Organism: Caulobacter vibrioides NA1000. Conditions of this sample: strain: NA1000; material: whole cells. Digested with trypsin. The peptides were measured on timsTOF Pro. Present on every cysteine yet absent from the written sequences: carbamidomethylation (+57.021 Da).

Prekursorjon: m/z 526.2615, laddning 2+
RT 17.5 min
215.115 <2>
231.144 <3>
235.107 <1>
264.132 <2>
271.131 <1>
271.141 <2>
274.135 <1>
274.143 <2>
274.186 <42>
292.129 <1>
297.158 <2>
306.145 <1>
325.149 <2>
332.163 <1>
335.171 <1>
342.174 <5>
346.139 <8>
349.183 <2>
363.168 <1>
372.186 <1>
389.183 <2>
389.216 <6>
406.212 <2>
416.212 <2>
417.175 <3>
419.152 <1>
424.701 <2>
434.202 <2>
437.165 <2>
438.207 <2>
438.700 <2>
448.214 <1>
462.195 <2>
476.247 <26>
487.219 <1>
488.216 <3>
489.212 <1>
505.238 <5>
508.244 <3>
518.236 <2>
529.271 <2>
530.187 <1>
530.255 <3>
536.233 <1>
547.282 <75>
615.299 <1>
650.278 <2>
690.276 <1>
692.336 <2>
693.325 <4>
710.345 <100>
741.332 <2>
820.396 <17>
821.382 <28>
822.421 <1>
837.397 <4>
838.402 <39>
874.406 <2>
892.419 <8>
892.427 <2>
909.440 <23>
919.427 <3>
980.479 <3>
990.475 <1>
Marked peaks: 274.186 is y2+, 389.216 is y3+, 476.247 is y4+, 547.282 is y5+, 274.143 is y5++, 710.345 is y6+, 838.402 is y7+, 909.440 is y8+, 980.479 is y9+, 342.174 is b4+, 505.238 is b5+, 372.186 is y3-NH3+, 529.271 is y5-H2O+, 530.255 is y5-NH3+, 692.336 is y6-H2O+, 693.325 is y6-NH3+, 820.396 is y7-H2O+, 821.382 is y7-NH3+, 892.419 is y8-NH3+, 325.149 is b4-NH3+, 488.216 is b5-NH3+, 235.107 is int(YA), 264.132 is int(QY-CO), 271.141 is int(AAQ), 292.129 is int(QY), 363.168 is int(AQY), 434.202 is int(AAQY), 437.165 is int(YASD)
Call: AAAQYASDVR
P(correct): 99%
Modifications: none; Calculated mass: 1050.5094 Da; Explained intensity: 85%; Backbone bonds with an ion: 8 of 9; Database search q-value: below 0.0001; Species: Caulobacter vibrioides; Stretches of unproven order: V9-R10